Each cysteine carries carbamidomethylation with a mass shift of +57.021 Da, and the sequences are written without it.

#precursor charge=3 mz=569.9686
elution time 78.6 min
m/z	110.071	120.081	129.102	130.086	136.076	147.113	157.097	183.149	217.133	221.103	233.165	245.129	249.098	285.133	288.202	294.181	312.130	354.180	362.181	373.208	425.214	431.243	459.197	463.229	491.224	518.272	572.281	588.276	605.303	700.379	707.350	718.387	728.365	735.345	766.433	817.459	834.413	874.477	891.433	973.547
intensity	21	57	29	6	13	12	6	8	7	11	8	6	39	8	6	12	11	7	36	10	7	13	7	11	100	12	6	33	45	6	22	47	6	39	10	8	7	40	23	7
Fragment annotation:
y1 +K 147.11
y2 +F 294.18
y3 +H 431.24
y4 +S 518.27
y5 +S 605.30
y6 +L 718.39
y7 +V 817.46
y8 +G 874.48
y9 +V 973.55
b2 +[Gln->pyro-Glu]-QH 249.10
b3 +L 362.18
b4 +E 491.22
b5 +P 588.28
b6 +F 735.35
b7 +V 834.41
b8 +G 891.43
y1-H2O 129.10
y1-NH3 130.09
y6-H2O 700.38
a2 221.10
a4 463.23
a6 707.35
internal VG 157.10
internal PF-CO 217.13
internal PF 245.13
internal HF 285.13
internal SSH 312.13
internal LSSH 425.21
internal SSHF 459.20
H immonium 110.07
F immonium 120.08
Peptide: [Gln->pyro-Glu]-QHLEPFVGVLSSHFK [very strong]
PTMs: cyclisation to pyroglutamate on the N-terminus | Formula: C81H118N20O21 | Calculated mass: 1706.8780 Da | Precursor mass error: +3.5 ppm | Intensity explained: 90% | Backbone bonds with an ion: 13 of 14 | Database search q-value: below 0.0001 | From protein: Ubiquitin carboxyl-terminal hydrolase 47 (USP47, Q96K76) | Taxon: Homo sapiens | Order not fixed by the main ion series: Q1-H2

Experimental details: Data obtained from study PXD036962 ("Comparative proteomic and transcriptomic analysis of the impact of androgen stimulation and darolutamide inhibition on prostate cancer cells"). Sample organism: Homo sapiens. Enzyme: trypsin. Instrument: Q Exactive Plus; fragmentation: HCD.